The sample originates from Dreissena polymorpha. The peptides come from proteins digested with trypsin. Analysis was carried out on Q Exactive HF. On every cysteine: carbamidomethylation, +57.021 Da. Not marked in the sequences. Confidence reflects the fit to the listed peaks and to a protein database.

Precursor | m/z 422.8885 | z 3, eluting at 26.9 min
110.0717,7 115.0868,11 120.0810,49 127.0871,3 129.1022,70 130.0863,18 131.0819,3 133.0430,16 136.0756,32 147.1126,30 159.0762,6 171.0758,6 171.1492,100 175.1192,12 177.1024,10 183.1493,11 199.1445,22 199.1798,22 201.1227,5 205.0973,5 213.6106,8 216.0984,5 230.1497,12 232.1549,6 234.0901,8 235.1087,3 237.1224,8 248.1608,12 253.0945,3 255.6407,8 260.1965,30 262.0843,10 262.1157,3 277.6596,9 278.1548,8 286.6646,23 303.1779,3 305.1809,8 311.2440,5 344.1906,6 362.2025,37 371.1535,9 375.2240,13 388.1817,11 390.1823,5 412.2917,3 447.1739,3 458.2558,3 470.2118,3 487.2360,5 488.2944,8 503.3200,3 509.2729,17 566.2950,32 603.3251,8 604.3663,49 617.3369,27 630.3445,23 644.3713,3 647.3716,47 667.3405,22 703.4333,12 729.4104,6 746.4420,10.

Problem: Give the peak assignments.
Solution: 129.1022 (y1-H2O+) | 120.0810 (immonium F) | 362.2025 (y4+) | 566.2950 (y6+) | 147.1126 (y1+) | 667.3405 (y7+) | 130.0863 (y1-NH3+) | 509.2729 (y5+) | 133.0430 (a1+) | 230.1497 (y2-H2O+) | 248.1608 (y2+) | 262.0843 (b2+) | 234.0901 (a2+) | 305.1809 (y3+) | 344.1906 (y4-H2O+) | 216.0984 (internal GGT) | 390.1823 (b3+) | 487.2360 (b4+) | 470.2118 (b4-NH3+)

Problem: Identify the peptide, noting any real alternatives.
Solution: CTKPITGFGGTK (prob. 0.99)